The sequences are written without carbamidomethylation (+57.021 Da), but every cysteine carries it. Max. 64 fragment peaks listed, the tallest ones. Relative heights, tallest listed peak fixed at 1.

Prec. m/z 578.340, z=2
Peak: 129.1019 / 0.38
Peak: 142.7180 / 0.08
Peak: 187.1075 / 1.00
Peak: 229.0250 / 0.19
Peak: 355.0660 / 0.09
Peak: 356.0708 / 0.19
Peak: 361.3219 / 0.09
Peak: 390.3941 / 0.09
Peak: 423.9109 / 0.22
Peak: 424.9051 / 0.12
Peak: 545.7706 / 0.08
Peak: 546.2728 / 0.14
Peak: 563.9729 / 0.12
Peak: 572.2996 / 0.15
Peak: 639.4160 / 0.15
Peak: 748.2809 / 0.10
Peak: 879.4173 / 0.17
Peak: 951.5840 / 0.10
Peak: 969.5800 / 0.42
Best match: KTKPLATTQPA (weak, 60%)
Measured neutral mass: 1154.665 Da
Peaks accounted for: y2 = 187.1075 | b6 = 639.4160 | b9 = 969.5800

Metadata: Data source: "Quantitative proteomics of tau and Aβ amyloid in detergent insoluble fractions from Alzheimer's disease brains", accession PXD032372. This one is from Homo sapiens. Sample conditions: material: frontal cortex; clinical group: Alzheimer's disease. The proteins underwent Lys-N digestion. Spectra were recorded on Orbitrap Eclipse using HCD fragmentation.